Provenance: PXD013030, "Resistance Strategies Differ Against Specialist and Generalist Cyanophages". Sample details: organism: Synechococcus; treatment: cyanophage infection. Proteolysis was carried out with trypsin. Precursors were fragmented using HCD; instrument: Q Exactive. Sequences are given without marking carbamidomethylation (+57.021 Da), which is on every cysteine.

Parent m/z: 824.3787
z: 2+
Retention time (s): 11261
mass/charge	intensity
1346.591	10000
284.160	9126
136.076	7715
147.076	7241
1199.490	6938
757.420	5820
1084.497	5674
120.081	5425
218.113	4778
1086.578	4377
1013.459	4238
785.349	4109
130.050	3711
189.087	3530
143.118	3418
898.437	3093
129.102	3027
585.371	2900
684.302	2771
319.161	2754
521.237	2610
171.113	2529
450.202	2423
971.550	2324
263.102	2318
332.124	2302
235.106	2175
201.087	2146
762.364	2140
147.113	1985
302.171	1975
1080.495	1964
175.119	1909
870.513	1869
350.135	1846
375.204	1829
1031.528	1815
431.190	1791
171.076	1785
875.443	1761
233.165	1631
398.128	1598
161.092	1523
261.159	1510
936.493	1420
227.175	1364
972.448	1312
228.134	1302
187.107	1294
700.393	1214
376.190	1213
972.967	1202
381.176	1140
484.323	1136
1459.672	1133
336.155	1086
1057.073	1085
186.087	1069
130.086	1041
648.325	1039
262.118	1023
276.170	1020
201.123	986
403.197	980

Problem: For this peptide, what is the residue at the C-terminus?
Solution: Lysine, K.

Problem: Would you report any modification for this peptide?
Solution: No modification to report.

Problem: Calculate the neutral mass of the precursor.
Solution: A neutral mass of 1646.743 Da follows from (m/z − 1.00728) × 2.

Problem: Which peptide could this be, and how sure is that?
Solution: STIFDADLTYAMGDK (99%)

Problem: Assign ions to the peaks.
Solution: 120.081 -> imm F, 129.102 -> y(1)-H2O, 130.086 -> y(1)-NH3, 136.076 -> imm Y, 147.113 -> y(1), 161.092 -> a(2), 171.076 -> b(2)-H2O, 189.087 -> b(2), 233.165 -> int(IF-CO), 235.106 -> int(YA), 261.159 -> int(IF), 263.102 -> int(FD), 284.160 -> b(3)-H2O, 302.171 -> b(3), 319.161 -> y(3), 336.155 -> int(TYA), 450.202 -> y(4), 521.237 -> y(5), 684.302 -> y(6), 785.349 -> y(7), 898.437 -> y(8), 1013.459 -> y(9), 1084.497 -> y(10), 1346.591 -> y(12), 1459.672 -> y(13)

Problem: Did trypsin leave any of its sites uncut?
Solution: No site was missed.

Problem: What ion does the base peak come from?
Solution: Identity of m/z 1346.591: y(12) - the last 12 residues (FDADLTYAMGDK), charge 1+.